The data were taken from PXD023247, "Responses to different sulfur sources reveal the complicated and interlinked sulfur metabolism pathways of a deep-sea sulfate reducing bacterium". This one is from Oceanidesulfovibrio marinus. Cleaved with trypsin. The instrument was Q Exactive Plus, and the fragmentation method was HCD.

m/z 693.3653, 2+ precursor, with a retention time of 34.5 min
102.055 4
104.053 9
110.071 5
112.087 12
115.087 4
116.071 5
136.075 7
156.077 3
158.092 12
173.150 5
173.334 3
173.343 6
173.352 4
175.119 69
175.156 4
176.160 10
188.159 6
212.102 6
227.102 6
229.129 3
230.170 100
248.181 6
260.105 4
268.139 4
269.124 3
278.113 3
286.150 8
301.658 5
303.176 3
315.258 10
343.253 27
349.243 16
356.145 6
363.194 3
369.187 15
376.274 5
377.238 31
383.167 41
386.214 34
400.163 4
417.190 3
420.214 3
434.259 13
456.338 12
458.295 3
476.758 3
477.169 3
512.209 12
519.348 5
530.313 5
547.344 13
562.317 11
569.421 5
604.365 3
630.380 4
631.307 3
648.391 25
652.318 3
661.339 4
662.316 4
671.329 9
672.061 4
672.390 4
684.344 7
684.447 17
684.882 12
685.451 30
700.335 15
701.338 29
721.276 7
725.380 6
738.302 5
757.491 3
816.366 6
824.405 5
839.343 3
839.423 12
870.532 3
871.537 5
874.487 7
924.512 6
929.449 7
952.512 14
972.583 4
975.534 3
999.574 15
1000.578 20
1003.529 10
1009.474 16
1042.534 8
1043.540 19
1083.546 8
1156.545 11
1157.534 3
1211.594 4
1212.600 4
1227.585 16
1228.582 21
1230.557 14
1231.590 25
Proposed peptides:
* (+229.16)-FGQYNLMQR: 99%
Elemental formula: C59[13C]4H97N16[15N]O16S
Calculated mass: 1384.7124 Da
Bond coverage: 8 of 8
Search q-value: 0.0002
From protein: CoA protein activase (DQK91_20115, A0A6P1ZAP5)
Protein positions: 1123-1131
Precursor neutral mass: 1384.716 Da
Marked peaks: y1 +R (175.119) | y2 +Q (303.176) | y5 +NLM (661.339) | y6 +Y (824.405) | y8 +GQ (1009.474) | b1 +(+229.16)-F (377.238) | b2 +G (434.259) | b3 +Q (562.317) | b4 +Y (725.380) | b5 +N (839.423) | b6 +L (952.512) | b7 +M (1083.546) | b8 +Q (1211.594) | y1-NH3 (158.092) | y2-NH3 (286.150) | y3-NH3 (417.190) | a1 (349.243) | a6 (924.512) | imm M (104.053) | imm R-NH3 (112.087) | imm Y (136.075) | cleaved tag (230.170) | b8 M+1 (1212.600)
Likely also present: (+229.16)-LLLDANEPNR, charge 2, m/z 692.39; its peaks: y3 (386.214) | b2 (456.338) | b3 (569.421) | b4 (684.447) | y6 (700.335)